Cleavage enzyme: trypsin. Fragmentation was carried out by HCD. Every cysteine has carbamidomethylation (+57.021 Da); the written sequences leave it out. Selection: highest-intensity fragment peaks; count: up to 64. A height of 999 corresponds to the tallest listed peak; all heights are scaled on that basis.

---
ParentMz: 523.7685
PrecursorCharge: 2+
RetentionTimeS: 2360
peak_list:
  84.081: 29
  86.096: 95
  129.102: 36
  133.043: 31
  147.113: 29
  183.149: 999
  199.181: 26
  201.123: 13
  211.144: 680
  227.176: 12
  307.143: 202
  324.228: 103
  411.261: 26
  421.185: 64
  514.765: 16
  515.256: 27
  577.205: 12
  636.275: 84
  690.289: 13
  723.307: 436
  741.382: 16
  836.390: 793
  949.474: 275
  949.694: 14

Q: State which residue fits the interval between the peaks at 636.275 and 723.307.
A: The difference is 87.032, which corresponds to serine (S), residue mass 87.032.

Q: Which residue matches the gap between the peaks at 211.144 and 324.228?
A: The spacing comes out at 113.084. That corresponds to leucine or isoleucine (L/I), residue mass 113.084.

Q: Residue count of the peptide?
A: 9 residues.

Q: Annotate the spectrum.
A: 147.113 -> y1; 307.143 -> y2; 421.185 -> y3; 636.275 -> y5; 723.307 -> y6; 836.390 -> y7; 949.474 -> y8; 211.144 -> b2; 324.228 -> b3; 411.261 -> b4; 129.102 -> y1-H2O; 183.149 -> a2; 514.765 -> parent-H2O^2; 515.256 -> parent-NH3^2; 199.181 -> LL-CO internal; 201.123 -> LS internal; 227.176 -> LL internal; 84.081 -> Imm-K-NH3; 86.096 -> Imm-L/I; 133.043 -> Imm-C(cam)

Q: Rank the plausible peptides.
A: PLLSNTNCK
Confidence: 99%
Other candidates: none found